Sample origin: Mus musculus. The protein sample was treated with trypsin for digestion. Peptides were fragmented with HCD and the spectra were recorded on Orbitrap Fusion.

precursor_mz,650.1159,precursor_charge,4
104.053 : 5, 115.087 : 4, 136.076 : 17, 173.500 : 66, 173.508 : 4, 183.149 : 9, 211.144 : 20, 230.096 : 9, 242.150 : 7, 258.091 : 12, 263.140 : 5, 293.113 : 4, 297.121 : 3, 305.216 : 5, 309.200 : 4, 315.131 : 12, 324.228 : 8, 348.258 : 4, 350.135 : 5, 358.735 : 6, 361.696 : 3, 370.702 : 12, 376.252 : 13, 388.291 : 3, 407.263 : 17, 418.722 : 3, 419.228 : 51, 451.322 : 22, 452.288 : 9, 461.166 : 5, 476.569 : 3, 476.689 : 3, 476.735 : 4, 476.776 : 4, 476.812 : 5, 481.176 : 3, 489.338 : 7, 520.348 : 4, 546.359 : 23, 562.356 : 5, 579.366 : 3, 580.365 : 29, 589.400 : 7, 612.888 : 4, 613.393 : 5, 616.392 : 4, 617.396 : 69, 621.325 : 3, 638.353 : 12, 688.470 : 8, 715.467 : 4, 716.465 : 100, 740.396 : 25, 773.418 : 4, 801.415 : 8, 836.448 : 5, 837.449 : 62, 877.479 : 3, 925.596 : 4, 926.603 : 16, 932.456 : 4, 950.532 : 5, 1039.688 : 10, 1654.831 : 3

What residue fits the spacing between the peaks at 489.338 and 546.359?
The separation is 57.021, consistent with glycine (G) at residue mass 57.021.

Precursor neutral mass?
Multiplying (m/z − 1.00728) by 4 gives a neutral mass of 2596.434 Da.

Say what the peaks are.
- b5, 716.465
- b4, 617.396
- y4, 837.449
- y4^2, 419.228
- y2, 580.365
- y3, 740.396
- b3, 546.359
- y1, 451.322
- PL internal, 211.144
- immonium Y, 136.076
- b7, 926.603
- b1, 376.252
- y3^2, 370.702
- PC[+57.0215] internal, 258.091
- QGE internal, 315.131
- PLIQGE internal, 638.353
- b8, 1039.688
- PLIQ internal, 452.288
- PL-28 internal, 183.149
- PC[+57.0215]-28 internal, 230.096
- a5, 688.470
- PLI internal, 324.228
- b2, 489.338
- a4, 589.400
- IQ internal, 242.150
- immonium M, 104.053
- y2-18, 562.356
- tag ion, 305.216
- GEY internal, 350.135
- y5, 950.532
- a1, 348.258
- EY internal, 293.113
- GEYM internal, 481.176
- y11-17, 1654.831
- y3-18^2, 361.696
- QGE-18 internal, 297.121

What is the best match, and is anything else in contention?
[+304.2071]-AIGAVPLIQGEYMIPC[+57.0215]EK[+304.2071], 0.99

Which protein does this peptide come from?
Cathepsin D (Ctsd, P18242), residues 312 to 329 (shared; other genes: 1).

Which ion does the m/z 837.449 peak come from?
The identity of the m/z 837.449 peak is y4: the last 4 residues (PCEK), charge 1+.